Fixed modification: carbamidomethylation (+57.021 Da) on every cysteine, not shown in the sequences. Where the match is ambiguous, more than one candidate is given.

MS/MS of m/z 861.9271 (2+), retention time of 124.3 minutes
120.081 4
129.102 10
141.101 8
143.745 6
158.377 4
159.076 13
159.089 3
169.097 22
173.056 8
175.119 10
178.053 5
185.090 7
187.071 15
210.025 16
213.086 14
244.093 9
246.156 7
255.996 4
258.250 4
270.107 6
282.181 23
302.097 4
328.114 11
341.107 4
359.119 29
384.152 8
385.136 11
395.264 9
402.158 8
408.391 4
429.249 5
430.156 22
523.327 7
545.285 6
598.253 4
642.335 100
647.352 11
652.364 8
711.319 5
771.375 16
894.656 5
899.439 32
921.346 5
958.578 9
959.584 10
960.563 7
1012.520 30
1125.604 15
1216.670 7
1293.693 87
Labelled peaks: y1 +R at 175.119; y4 +PSW at 545.285; y5 +P at 642.335; y6 +E at 771.375; y7 +Q at 899.439; y8 +L at 1012.520; y9 +L at 1125.604; y11 +PA at 1293.693; y11^2+ at 647.352; b2 +DA at 187.071; b3 +D at 302.097; b4 +G at 359.119; b5 +A at 430.156; b7 +PA at 598.253; b4-18 at 341.107; a2 at 159.076; a5 at 402.158; int. AP-28 at 141.101; int. AP at 169.097; int. DG at 173.056; int. PS at 185.090; int. ADG at 244.093; int. PAL at 282.181; int. PALL at 395.264; int. PALLQE at 652.364; imm(W) at 159.089
Sequence: DADGAPALLQEPPSWR
Match confidence: almost certain, 99%
Next best: none found
Calculated mass: 1721.8373 Da | Error: +1.4 ppm | Share of listed intensity explained: 75% | Protein match: Uncharacterized protein (LtaPh_1612200, A0A640KCQ4) | Location: 799-814 | Stretches of unproven order: D1-A2, P6-A7, P13-W15

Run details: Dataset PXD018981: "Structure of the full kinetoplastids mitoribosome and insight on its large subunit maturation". Organisms in this study: Leishmania tarentolae and Trypanosoma cruzi cruzi. Enzyme: trypsin. Acquisition details: instrument Q Exactive, fragmentation HCD.